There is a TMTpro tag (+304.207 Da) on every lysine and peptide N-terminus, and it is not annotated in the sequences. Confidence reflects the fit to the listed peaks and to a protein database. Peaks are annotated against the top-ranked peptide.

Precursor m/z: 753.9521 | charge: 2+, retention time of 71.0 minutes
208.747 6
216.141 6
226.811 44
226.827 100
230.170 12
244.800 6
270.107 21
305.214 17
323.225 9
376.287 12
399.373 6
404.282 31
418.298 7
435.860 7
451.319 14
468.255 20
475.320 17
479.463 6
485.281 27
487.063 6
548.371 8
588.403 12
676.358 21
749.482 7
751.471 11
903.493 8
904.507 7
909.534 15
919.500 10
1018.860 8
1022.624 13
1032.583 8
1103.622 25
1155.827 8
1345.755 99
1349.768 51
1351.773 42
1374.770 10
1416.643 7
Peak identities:
485.28 y4
919.50 y8
1032.58 y9
1103.62 y10
404.28 b1
475.32 b2
588.40 b3
751.47 b4
909.53 b6
1022.62 b7
468.26 y4-NH3
376.29 a1
305.21 cleaved tag
Sequences that fit:
1) VALYSAIPVNR [secure, 99%]
Formula: C63[13C]7H116N16[15N]2O18 | Calculated mass: 1505.8891 Da | Mass error: +0.4 ppm | Cleavages seen: 6 of 10 | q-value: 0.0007

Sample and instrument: Peptides were produced with trypsin as the protease. Data acquired on Orbitrap Fusion Lumos.